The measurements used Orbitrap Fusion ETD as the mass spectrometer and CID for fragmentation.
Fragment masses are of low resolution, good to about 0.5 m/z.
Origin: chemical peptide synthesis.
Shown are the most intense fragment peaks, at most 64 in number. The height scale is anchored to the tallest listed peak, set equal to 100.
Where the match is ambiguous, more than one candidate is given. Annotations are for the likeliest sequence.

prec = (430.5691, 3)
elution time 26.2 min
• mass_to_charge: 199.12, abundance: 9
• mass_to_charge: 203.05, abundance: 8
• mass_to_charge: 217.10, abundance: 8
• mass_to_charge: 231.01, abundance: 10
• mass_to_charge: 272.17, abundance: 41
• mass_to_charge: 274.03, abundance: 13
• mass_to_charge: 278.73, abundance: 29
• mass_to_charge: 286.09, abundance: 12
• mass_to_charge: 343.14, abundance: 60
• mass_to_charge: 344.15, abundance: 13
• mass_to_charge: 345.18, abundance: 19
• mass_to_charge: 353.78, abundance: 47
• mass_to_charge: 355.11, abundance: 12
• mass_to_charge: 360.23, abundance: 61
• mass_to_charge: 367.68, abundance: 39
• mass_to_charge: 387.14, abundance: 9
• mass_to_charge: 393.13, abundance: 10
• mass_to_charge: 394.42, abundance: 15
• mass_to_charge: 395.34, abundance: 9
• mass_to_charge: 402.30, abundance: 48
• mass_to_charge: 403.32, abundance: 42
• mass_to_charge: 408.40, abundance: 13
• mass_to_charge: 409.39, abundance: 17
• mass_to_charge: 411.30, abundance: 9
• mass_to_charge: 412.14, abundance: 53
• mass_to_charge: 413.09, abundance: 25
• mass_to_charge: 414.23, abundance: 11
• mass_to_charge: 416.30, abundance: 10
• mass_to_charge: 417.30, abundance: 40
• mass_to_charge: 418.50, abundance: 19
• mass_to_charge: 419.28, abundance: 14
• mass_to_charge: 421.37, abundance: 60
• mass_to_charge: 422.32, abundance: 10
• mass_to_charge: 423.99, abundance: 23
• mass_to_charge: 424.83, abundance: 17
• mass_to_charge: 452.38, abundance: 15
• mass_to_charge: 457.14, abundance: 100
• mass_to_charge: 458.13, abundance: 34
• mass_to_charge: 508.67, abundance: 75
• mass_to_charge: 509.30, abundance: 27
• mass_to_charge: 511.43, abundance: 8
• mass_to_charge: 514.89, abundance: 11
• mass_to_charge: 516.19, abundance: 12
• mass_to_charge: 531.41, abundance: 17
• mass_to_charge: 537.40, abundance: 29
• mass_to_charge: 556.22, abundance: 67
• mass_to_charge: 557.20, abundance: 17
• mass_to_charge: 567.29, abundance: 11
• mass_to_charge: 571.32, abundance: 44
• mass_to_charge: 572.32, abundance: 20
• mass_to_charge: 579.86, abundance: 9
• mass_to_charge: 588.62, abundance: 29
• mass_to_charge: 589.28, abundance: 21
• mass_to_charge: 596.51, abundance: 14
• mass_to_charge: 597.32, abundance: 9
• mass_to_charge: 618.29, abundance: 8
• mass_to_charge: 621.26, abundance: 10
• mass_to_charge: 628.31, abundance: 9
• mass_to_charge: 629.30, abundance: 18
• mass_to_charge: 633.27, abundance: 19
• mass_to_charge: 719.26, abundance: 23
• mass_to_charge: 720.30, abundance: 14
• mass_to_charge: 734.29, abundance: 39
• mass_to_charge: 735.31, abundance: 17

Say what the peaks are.
- 457.14: y3
- 556.22: y4
- 719.26: y5
- 360.23: y5^2
- 537.40: y8^2
- 217.10: b2
- 345.18: b3
- 571.32: b5
- 286.09: b5^2
- 734.29: b6
- 367.68: b6^2
- 417.30: b7^2
- 557.20: y4 iso1
- 720.30: y5 iso1
- 735.31: b6 iso1

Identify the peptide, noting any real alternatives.
1. SEKIIYVYM(ox)K, probability 90%

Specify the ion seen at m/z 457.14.
m/z 457.14 is assigned as y3, that is, the last 3 residues (YMK), charge 1+.

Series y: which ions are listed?
y3, y4, y5 and y8.

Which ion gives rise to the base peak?
The signal at m/z 457.14 corresponds to y3, namely the last 3 residues (YMK), charge 1+.

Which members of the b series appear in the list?
b2, b3, b5, b6 and b7.